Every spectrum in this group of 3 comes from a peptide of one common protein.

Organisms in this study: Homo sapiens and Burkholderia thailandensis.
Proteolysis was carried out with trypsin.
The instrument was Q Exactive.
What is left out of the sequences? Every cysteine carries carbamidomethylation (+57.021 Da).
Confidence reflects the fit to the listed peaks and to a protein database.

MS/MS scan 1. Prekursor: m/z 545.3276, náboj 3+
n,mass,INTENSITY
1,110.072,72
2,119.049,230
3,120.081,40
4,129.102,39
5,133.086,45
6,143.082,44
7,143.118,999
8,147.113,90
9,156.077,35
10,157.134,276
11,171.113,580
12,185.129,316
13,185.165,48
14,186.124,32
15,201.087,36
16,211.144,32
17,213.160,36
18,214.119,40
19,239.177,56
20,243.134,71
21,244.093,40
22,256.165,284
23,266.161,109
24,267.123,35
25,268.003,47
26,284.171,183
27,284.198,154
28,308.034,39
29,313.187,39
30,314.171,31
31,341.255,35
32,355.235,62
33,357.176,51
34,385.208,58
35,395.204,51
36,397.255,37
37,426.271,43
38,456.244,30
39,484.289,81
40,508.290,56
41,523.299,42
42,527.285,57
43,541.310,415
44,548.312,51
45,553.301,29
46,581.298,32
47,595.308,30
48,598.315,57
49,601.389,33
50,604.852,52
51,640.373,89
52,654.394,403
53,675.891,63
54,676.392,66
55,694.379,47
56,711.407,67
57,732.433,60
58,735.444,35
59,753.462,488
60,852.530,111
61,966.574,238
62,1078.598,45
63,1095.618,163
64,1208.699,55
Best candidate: AVLAALENVVLGSIHK
Confidence: 0.99
Annotation: 110.072 H immonium; 129.102 y1-H2O; 143.082 internal AA; 143.118 a2; 147.113 y1; 157.134 internal LA-CO; 171.113 b2; 185.129 internal LA; 185.165 internal VL-CO; 186.124 internal NV-CO; 213.160 internal VL; 214.119 internal NV; 243.134 internal LE; 244.093 internal EN; 256.165 internal LAA; 266.161 y2-H2O; 284.171 y2; 284.198 b3; 313.187 internal NVV; 314.171 internal ALE; 355.235 b4; 357.176 internal LEN; 385.208 internal AALE; 395.204 internal GSIH; 397.255 y3; 426.271 b5; 456.244 internal LENV; 484.289 y4; 523.299 y5-H2O; 541.310 y5; 548.312 y10²⁺; 604.852 y11²⁺; 640.373 y12²⁺; 654.394 y6; 675.891 y13²⁺; 676.392 y13²⁺ isotope; 732.433 y14²⁺; 753.462 y7; 852.530 y8; 966.574 y9; 1078.598 y10-NH3; 1095.618 y10; 1208.699 y11

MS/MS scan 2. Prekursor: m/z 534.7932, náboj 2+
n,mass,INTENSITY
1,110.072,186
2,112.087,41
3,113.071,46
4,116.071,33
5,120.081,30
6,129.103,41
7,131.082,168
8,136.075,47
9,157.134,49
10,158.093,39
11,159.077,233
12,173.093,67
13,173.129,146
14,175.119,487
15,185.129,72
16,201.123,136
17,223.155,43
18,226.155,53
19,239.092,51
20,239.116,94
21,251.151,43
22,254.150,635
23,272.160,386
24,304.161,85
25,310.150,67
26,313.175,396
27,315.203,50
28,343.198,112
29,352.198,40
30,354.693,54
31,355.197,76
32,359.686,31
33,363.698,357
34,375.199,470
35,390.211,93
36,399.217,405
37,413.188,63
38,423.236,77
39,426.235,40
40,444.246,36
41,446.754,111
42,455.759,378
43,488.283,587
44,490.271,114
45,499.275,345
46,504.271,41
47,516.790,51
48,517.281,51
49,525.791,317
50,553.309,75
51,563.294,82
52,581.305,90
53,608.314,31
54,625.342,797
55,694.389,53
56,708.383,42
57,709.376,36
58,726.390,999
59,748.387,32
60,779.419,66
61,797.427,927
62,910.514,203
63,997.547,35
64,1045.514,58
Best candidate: ASLATHIAER
Confidence: 0.99
Annotation: 110.072 H immonium; 112.087 R-NH3 immonium; 131.082 a2; 157.134 internal LA-CO; 158.093 y1-NH3; 159.077 b2; 173.093 internal AT; 173.129 internal SL-CO; 175.119 y1; 185.129 internal LA; 201.123 internal SL; 223.155 internal HI-CO; 239.116 internal TH; 251.151 internal HI; 254.150 b3-H2O; 272.160 b3; 304.161 y2; 310.150 internal ATH; 313.175 y5²⁺; 315.203 a4; 343.198 b4; 352.198 internal THI; 354.693 y6-H2O²⁺; 363.698 y6²⁺; 375.199 y3; 390.211 y7-H2O²⁺; 399.217 y7²⁺; 423.236 internal LATH; 426.235 b5-H2O; 444.246 b5; 446.754 y8-H2O²⁺; 455.759 y8²⁺; 488.283 y4; 490.271 y9-H2O²⁺; 499.275 y9²⁺; 525.791 precursor-H2O²⁺; 553.309 a6; 563.294 b6-H2O; 581.305 b6; 608.314 y5-NH3; 625.342 y5; 694.389 b7; 708.383 y6-H2O; 726.390 y6; 779.419 y7-H2O; 797.427 y7; 910.514 y8; 997.547 y9

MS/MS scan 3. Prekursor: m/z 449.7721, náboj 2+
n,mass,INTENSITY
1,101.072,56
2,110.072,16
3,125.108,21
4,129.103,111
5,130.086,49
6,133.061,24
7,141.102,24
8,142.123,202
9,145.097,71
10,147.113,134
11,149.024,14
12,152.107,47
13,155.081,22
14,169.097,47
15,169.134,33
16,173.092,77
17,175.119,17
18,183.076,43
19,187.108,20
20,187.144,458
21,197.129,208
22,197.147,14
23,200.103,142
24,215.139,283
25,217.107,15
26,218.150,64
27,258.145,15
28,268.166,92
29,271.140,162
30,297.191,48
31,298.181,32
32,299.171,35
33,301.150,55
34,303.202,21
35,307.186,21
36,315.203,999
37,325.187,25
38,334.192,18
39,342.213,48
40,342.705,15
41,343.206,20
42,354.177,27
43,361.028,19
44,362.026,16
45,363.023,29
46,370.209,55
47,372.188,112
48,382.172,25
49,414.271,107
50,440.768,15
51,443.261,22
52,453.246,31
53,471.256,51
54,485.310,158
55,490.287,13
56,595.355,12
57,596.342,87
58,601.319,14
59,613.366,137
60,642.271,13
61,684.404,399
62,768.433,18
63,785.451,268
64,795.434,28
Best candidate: ITAQAVPAK
Confidence: 0.99
Annotation: 101.072 Q immonium; 129.103 y1-H2O; 130.086 y1-NH3; 141.102 internal PA-CO; 145.097 internal TA-CO; 147.113 y1; 155.081 internal TA-H2O; 169.097 internal PA; 173.092 internal TA; 187.144 a2; 197.129 b2-H2O; 200.103 internal AQ; 215.139 b2; 218.150 y2; 268.166 b3-H2O; 271.140 internal AQA; 297.191 y3-H2O; 299.171 internal QAV; 301.150 internal TAQ; 307.186 y6²⁺; 315.203 y3; 334.192 y7-NH3²⁺; 342.705 y7²⁺; 370.209 internal AQAV; 372.188 internal TAQA; 414.271 y4; 440.768 precursor-H2O²⁺; 485.310 y5; 596.342 y6-NH3; 613.366 y6; 684.404 y7; 785.451 y8

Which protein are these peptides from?
Bacterial DNA-binding family protein (C7S16_6583, A0AAW9CSK5, Burkholderia thailandensis).

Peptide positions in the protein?
ASLATHIAER (23-32), AVLAALENVVLGSIHK (42-57), ITAQAVPAK (71-79).

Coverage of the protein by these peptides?
35/117 residues (30%).